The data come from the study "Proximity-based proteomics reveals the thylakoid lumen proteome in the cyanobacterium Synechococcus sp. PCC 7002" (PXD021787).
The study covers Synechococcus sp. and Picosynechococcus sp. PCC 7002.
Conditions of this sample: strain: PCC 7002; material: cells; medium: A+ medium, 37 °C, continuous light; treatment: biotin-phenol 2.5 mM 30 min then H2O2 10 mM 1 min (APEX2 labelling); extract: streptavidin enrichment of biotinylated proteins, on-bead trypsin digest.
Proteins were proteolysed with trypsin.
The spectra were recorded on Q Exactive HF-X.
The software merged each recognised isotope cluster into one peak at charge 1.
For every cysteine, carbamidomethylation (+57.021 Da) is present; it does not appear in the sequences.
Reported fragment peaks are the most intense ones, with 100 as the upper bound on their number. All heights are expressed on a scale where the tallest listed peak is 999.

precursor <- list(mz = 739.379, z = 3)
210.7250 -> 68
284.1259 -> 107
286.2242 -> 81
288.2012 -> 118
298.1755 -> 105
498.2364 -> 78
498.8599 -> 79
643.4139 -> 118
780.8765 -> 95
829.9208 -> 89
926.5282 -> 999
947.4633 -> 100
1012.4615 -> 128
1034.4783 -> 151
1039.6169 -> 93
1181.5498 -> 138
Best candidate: VRIDDGGDTTM(+15.99)LPGELIELR
Confidence: 60%
Matched peaks: 284.1259 -> PGE internal, 288.2012 -> y2, 643.4139 -> y5, 926.5282 -> y8, 1012.4615 -> b10-H2O, 1039.6169 -> y9